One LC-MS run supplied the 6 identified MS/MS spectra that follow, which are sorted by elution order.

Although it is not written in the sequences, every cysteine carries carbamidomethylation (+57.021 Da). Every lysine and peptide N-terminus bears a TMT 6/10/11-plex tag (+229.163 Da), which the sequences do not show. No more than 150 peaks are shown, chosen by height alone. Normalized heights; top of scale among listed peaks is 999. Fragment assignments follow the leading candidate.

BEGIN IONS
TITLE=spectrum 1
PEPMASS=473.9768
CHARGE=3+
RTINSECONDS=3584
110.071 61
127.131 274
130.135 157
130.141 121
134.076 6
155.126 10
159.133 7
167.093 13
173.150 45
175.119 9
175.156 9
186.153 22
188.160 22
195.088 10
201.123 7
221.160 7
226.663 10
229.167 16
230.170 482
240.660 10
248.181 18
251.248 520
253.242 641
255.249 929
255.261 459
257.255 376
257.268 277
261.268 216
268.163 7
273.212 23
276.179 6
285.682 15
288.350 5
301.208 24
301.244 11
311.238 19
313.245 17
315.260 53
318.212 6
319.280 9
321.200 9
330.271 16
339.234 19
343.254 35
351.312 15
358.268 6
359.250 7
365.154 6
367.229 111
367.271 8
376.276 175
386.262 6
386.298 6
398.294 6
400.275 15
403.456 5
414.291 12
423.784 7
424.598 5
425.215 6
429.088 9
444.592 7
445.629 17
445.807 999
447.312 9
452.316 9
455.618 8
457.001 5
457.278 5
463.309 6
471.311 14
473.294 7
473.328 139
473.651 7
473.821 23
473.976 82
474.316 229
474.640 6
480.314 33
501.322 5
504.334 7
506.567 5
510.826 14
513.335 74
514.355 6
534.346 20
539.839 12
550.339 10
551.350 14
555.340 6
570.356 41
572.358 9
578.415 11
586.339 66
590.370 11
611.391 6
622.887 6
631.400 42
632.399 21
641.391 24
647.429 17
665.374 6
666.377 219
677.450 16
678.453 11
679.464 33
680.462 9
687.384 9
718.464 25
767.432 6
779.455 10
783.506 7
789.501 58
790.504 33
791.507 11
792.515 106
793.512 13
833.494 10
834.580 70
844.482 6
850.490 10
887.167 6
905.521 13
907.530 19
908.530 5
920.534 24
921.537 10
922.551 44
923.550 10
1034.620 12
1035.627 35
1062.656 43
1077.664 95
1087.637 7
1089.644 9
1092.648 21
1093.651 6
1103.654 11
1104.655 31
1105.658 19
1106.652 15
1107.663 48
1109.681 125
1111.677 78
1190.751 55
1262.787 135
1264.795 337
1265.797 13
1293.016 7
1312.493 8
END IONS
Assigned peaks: reporter at 127.13; reporter at 130.14; reporter at 130.14; cleaved tag at 230.17; a1 at 315.26; b1 at 343.25; y1-H2O at 358.27; y1-NH3 at 359.25; y2++ at 367.27; y1 at 376.28; b2 at 400.28; b3 at 471.31; parent+++ at 473.98; y5++ at 510.83; b4 at 586.34; b5 at 687.38; y3 at 834.58; y6 at 1077.66
Plausible peptides:
- IGADTKK, 0.90
Modifications: only the fixed ones; Chemical formula: C55[13C]12H117N12[15N]3O17; Calculated monoisotopic mass: 1418.9065 Da; Backbone bonds with an ion: 6 of 6

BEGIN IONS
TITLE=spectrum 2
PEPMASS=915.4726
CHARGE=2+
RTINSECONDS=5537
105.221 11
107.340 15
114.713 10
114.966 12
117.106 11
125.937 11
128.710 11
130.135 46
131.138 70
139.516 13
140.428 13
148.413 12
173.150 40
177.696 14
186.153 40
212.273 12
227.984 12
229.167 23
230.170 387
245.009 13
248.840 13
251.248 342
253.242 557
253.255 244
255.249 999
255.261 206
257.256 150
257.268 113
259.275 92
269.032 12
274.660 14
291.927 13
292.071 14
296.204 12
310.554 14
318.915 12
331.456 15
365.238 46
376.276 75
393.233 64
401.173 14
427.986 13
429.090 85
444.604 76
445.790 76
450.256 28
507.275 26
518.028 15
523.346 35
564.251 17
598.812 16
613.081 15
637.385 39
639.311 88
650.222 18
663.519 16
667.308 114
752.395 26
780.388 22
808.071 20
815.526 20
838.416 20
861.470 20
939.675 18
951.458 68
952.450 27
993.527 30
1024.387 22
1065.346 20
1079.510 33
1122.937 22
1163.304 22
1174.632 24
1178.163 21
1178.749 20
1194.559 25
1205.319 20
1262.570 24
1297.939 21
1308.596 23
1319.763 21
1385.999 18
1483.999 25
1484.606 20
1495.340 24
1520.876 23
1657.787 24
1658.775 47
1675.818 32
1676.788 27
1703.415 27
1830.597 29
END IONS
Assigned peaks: reporter at 130.14; reporter at 131.14; cleaved tag at 230.17; a1 at 365.24; y1 at 376.28; b1 at 393.23; b2 at 450.26; b3 at 507.28; y2 at 523.35; y3 at 637.39; a4 at 639.31; b4 at 667.31; a5 at 752.40; b5 at 780.39; b7 at 951.46; y6 at 993.53; b8 at 1079.51
Plausible peptides:
- YGGCLGNQNNFK, 0.90
Modifications: only the fixed ones; Chemical formula: C74[13C]8H126N20[15N]2O23S; Calculated monoisotopic mass: 1828.9296 Da; Backbone bonds with an ion: 11 of 11

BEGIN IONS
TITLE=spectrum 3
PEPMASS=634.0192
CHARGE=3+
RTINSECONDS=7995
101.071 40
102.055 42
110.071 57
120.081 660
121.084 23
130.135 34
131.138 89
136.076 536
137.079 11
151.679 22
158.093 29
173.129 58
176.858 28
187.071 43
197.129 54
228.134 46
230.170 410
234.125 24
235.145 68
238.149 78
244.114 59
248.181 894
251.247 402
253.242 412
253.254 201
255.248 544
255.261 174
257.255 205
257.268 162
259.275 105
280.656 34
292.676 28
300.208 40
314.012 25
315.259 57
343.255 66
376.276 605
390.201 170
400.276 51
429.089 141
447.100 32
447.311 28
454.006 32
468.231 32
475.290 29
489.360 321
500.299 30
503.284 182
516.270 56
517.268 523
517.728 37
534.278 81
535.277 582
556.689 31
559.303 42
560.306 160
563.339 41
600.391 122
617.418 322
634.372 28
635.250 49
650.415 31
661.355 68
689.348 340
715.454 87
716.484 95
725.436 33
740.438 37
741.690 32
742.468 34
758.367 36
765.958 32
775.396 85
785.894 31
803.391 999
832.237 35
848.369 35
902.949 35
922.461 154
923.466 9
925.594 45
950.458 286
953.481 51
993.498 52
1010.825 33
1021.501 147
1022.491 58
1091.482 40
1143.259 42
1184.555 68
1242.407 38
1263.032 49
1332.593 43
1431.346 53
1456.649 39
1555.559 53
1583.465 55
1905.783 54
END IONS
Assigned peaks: imm. Q at 101.07; imm. E at 102.06; imm. F at 120.08; imm. F 13C at 121.08; reporter at 130.14; reporter at 131.14; imm. Y at 136.08; imm. Y 13C at 137.08; cleaved tag at 230.17; y1 at 376.28; b1 at 390.20; a2 at 475.29; y2 at 489.36; b2 at 503.28; b3 at 560.31; y3-NH3 at 600.39; y3 at 617.42; a4 at 661.36; b4 at 689.35; y4 at 716.48; a5 at 775.40; b5 at 803.39; a6 at 922.46; a6 13C at 923.47; b6 at 950.46; a7 at 993.50; b7 at 1021.50; b8 at 1184.56
Plausible peptides:
- CIGENFAYVQIK, 0.99
Modifications: only the fixed ones; Chemical formula: C81[13C]8H140N18[15N]2O23S; Calculated monoisotopic mass: 1899.0330 Da; Backbone bonds with an ion: 11 of 11

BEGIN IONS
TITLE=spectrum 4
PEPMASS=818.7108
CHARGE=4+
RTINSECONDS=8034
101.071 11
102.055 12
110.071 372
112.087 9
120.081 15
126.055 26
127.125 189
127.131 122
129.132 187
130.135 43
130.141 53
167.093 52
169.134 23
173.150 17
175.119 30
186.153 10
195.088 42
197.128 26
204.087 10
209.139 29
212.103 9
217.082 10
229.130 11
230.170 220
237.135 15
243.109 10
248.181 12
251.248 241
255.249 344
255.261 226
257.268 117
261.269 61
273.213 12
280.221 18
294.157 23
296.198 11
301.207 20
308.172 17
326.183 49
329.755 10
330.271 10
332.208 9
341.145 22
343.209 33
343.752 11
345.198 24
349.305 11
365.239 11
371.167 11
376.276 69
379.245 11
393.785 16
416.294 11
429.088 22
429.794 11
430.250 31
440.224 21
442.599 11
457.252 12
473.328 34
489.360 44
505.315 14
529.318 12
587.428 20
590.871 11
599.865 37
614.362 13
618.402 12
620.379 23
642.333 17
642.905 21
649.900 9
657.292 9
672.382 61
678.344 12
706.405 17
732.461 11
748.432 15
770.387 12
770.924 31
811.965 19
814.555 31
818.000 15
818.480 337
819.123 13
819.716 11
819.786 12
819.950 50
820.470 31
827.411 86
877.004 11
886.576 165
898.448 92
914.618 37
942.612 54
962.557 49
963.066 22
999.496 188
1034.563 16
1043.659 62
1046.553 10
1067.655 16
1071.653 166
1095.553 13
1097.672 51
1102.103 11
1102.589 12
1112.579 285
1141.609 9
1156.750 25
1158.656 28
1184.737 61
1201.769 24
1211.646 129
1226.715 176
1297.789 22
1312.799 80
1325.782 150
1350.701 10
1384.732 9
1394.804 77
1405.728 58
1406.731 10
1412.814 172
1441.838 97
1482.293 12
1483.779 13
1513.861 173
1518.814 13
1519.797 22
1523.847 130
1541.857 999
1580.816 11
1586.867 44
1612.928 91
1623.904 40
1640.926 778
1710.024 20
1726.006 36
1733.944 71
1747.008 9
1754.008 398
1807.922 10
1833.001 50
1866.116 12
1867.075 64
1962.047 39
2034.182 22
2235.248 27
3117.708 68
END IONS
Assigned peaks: imm. Q at 101.07; imm. E at 102.06; imm. H at 110.07; imm. R-NH3 at 112.09; reporter at 127.13; reporter at 127.13; reporter at 129.13; reporter at 130.14; reporter at 130.14; internal-GH-CO at 167.09; y1 at 175.12; internal-GH at 195.09; internal-HV-CO at 209.14; internal-PN at 212.10; internal-SE at 217.08; y4++ at 229.13; cleaved tag at 230.17; internal-HV at 237.14; internal-QN at 243.11; a1 at 273.21; internal-GHV at 294.16; b1 at 301.21; internal-IGH at 308.17; y3-NH3 at 326.18; internal-PNE at 341.15; y3 at 343.21; internal-GQGQ at 371.17; b2 at 430.25; y4-NH3 at 440.22; y4 at 457.25; b3 at 529.32; y6 at 642.33; y7 at 770.39; b11-H2O++ at 811.97; y8 at 827.41; b4 at 886.58; y9 at 898.45; b14++ at 962.56; b14++ 13C at 963.07; y10 at 999.50; y11-NH3 at 1095.55; b6 at 1097.67; y11 at 1112.58; y12 at 1211.65; b7 at 1226.72; a8 at 1297.79; b8 at 1325.78; b9-H2O at 1394.80; y14 at 1405.73; y14 13C at 1406.73; b9 at 1412.81; a10 at 1513.86; y15 at 1518.81; b10-H2O at 1523.85; b10 at 1541.86; a11 at 1612.93; b11-NH3 at 1623.90; b11 at 1640.93; a12 at 1726.01; b12 at 1754.01
Plausible peptides:
- AEVKPNEVSEVIIGHVLTAGQGQNPAR, 0.99
Modifications: only the fixed ones; Chemical formula: C137[13C]8H241N39[15N]2O44; Calculated monoisotopic mass: 3270.8090 Da; Backbone bonds with an ion: 23 of 26

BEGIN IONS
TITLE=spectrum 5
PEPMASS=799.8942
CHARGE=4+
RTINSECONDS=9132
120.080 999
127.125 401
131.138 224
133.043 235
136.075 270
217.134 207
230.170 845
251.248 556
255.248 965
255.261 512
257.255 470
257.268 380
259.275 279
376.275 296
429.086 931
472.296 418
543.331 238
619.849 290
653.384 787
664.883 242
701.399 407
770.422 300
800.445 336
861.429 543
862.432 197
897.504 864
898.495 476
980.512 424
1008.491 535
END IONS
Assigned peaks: imm. F at 120.08; reporter at 127.13; reporter at 131.14; imm. C(cam) at 133.04; imm. Y at 136.08; cleaved tag at 230.17; y1 at 376.28; b2 at 472.30; b3 at 543.33; y4 at 653.38; b5 at 701.40; b6 at 861.43; b6 13C at 862.43; y6 at 897.50; b7 at 1008.49
Plausible peptides:
- LEAGTCFINNYNNSPVEM[+15.9949]PFGGYK, 0.90
Modifications: oxidation on M18; Chemical formula: C137[13C]8H216N32[15N]2O43S2; Calculated monoisotopic mass: 3195.5411 Da; Backbone bonds with an ion: 8 of 23

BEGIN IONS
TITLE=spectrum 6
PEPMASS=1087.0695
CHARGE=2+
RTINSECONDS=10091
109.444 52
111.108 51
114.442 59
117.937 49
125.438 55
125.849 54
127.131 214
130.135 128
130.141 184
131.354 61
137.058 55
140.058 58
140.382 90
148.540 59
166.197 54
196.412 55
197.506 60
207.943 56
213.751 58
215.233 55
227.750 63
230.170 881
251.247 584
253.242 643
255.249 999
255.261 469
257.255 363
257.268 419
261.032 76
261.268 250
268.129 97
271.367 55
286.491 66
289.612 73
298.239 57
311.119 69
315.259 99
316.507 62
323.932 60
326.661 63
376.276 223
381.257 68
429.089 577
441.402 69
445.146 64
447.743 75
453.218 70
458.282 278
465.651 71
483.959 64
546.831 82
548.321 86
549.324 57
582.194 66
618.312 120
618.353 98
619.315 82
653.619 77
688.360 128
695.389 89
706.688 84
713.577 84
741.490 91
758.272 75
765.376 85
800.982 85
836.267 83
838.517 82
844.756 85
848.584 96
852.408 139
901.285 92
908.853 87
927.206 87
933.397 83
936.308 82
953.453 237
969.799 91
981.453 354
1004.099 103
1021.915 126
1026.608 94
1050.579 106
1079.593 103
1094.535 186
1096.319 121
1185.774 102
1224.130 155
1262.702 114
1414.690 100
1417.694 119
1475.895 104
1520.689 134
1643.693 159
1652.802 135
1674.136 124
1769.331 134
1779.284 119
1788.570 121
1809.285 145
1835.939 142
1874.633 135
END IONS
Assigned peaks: reporter at 127.13; reporter at 130.14; reporter at 130.14; cleaved tag at 230.17; a1 at 315.26; y1 at 376.28; b2 at 458.28; y3 at 548.32; y3 13C at 549.32; b3 at 618.31; b3 13C at 619.32; y4 at 695.39; b4 at 765.38; b5 at 852.41; a6 at 953.45; b6 at 981.45; y8 at 1079.59; b7 at 1094.54
Plausible peptides:
- IDCFSELPTSVFGDK, 0.90
Modifications: only the fixed ones; Chemical formula: C92[13C]8H155N19[15N]2O30S; Calculated monoisotopic mass: 2172.1179 Da; Backbone bonds with an ion: 9 of 14

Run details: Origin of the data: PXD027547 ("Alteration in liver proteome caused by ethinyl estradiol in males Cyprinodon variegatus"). The specimen is from Cyprinodon variegatus. Sample conditions: run type: fraction series; material: liver; sex: male; TMT mix: 5 ethinyl estradiol 100 ng/L pools and 5 solvent control (DMSO) pools; time: 7 days exposure. Enzymatic digestion was performed using trypsin. Data were collected on LTQ Orbitrap Elite.